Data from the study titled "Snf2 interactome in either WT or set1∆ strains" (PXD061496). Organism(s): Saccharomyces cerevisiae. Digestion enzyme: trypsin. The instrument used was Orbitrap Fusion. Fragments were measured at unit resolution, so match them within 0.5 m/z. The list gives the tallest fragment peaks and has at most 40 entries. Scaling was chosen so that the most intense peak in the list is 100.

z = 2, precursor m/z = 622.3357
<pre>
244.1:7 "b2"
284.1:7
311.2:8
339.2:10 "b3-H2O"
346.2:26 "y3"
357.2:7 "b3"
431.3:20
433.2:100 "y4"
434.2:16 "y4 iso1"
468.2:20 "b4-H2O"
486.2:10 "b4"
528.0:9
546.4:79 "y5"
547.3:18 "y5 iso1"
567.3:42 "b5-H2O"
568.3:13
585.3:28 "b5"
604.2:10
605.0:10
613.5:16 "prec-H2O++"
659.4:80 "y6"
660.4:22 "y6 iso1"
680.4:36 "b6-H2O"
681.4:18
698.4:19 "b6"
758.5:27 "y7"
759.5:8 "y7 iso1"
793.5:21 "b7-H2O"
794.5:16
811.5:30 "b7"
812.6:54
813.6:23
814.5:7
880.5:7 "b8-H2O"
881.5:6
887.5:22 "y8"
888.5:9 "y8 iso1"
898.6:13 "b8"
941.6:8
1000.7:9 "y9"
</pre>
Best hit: ENIEVILSNGR
Match probability: 0.99
Modified residues: none
Formula: C52H90N16O19
Calculated mass: 1242.6568 Da
Precursor mass error: +0.0 ppm
Bond coverage: 7 of 10
Neutral mass: 1242.657 Da
Order not fixed by the main ion series: E1-N2, N9-R11